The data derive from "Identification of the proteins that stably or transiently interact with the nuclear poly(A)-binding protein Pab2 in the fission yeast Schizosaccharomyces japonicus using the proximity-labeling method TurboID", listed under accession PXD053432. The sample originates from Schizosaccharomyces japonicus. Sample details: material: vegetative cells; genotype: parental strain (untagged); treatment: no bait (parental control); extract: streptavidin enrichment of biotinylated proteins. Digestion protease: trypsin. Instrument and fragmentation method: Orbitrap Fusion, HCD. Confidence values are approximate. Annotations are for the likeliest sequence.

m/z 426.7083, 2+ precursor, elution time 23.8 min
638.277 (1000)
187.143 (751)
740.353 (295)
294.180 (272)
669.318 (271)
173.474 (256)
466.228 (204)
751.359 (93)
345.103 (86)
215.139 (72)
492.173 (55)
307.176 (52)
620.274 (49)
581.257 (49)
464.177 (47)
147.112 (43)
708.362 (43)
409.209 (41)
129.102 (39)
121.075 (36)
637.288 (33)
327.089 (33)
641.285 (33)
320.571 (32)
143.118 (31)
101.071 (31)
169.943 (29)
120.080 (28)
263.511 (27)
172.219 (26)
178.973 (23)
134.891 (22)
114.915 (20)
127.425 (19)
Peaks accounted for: 120.08 immonium F | 129.10 y1-H2O | 147.11 y1 | 187.14 a2 | 215.14 b2 | 294.18 y2 | 345.10 int(GDGD) | 409.21 y3 | 466.23 y4 | 581.26 y5 | 638.28 y6 | 751.36 y7
Leading candidate: TLGDGDFK - high
Chemical formula: C37H57N9O14
Error: -0.5 ppm
Explained intensity: 65%
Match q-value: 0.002
Neutral mass: 851.402 Da
Termini: one end was not made by the enzyme
Residues the ladder does not order: none